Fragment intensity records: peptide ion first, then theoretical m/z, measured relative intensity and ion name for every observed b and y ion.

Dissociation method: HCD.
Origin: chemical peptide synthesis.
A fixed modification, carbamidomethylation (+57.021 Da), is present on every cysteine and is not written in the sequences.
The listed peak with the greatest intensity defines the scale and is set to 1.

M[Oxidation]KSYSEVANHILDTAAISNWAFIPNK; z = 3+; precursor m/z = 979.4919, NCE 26
147.113=0.12 = y1
261.156=0.08 = y2
276.138=0.12 = b2
358.208=1.00 = y3
363.170=0.08 = b3
471.293=0.17 = y4
582.261=0.25 = b10^2+
618.361=0.04 = y5
638.803=0.17 = b11^2+
695.345=0.12 = b12^2+
752.859=0.08 = b13^2+
803.383=0.08 = b14^2+
838.901=0.12 = b15^2+
841.376=0.08 = b7
874.420=0.25 = b16^2+
930.962=0.08 = b17^2+
1026.456=0.08 = b9
1031.499=0.08 = b19^2+
1076.552=0.17 = y9
1124.539=0.04 = b20^2+
1160.057=0.12 = b21^2+
1189.636=0.08 = y10
1233.592=0.12 = b22^2+
1260.674=0.08 = y11
1276.599=0.08 = b11
1287.653=0.08 = y23^2+
1290.134=0.08 = b23^2+
1331.169=0.04 = y24^2+
1432.758=0.04 = y13
1547.785=0.04 = y14
1660.869=0.12 = y15

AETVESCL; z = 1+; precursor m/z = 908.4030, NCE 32
201.087=0.56 = b2
292.133=0.66 = y2
302.135=1.00 = b3
379.165=0.22 = y3
401.203=0.21 = b4
508.207=0.10 = y4
530.246=0.11 = b5

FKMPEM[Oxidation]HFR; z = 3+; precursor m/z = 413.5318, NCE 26
175.119=0.14 = y1
230.127=0.12 = y3^2+
276.171=0.23 = b2
303.644=0.08 = y4^2+
322.187=0.23 = y2
368.166=0.03 = y5^2+
407.211=0.12 = b3
416.692=1.00 = y6^2+
459.246=0.29 = y3
482.212=0.87 = y7^2+
546.260=0.28 = y8^2+
606.282=0.10 = y4
735.324=0.09 = y5
832.377=0.30 = y6
963.418=0.03 = y7

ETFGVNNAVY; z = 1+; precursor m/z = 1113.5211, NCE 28
281.150=0.08 = y2
435.187=0.28 = b4
534.256=0.34 = b5
580.273=0.10 = y5
648.299=0.18 = b6
762.342=0.20 = b7
833.379=1.00 = b8
883.431=0.10 = y8
932.447=0.33 = b9

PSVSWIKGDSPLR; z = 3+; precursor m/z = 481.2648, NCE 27
175.119=0.05 = y1
185.092=0.14 = b2
284.160=0.04 = b3
371.193=0.04 = b4
385.256=0.04 = y3
386.719=0.17 = y7^2+
443.261=0.04 = y8^2+
472.288=0.20 = y4
485.753=0.05 = b9^2+
529.269=0.05 = b10^2+
536.301=0.09 = y9^2+
557.272=0.10 = b5
579.817=0.34 = y10^2+
587.315=0.06 = y5
629.351=0.38 = y11^2+
634.338=0.01 = b12^2+
644.336=0.51 = y6
670.356=0.04 = b6
672.867=1.00 = y12^2+
772.431=0.22 = y7
885.515=0.05 = y8
1158.627=0.01 = y10

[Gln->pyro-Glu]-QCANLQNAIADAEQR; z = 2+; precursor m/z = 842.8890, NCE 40
175.119=0.56 = y1
272.070=1.00 = b2
303.178=0.54 = y2
343.107=0.50 = b3
457.150=0.36 = b4
503.257=0.86 = y4
570.234=0.64 = b5
618.284=0.25 = y5
689.321=0.50 = y6
802.405=0.34 = y7
873.442=0.29 = y8
883.373=0.11 = b8
987.485=0.43 = y9
1115.544=0.23 = y10
1228.628=0.08 = y11

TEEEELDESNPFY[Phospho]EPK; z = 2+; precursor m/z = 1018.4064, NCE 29
147.113=0.07 = y1
231.098=0.50 = b2
244.166=0.51 = y2
360.140=0.26 = b3
373.208=0.21 = y3
489.183=0.28 = b4
616.238=0.31 = y4
618.225=0.26 = b5
846.336=0.10 = b7
860.359=1.00 = y6
974.402=0.33 = y7
975.379=0.20 = b8
1061.434=0.59 = y8
1062.411=0.35 = b9
1190.477=0.11 = y9
1305.504=0.74 = y10
1418.588=0.41 = y11

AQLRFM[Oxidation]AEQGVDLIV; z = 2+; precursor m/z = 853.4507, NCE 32
200.103=0.25 = b2
231.170=0.31 = y2
469.288=0.23 = b4
482.239=0.33 = b8^2+
546.269=0.45 = b9^2+
574.779=0.80 = b10^2+
616.357=0.15 = b5
624.314=0.23 = b11^2+
681.827=0.64 = b12^2+
763.392=0.30 = b6
834.429=0.21 = b7
963.472=1.00 = b8
1091.530=0.30 = b9
1148.552=0.32 = b10
1247.620=0.12 = b11
1362.647=0.78 = b12
1475.731=0.23 = b13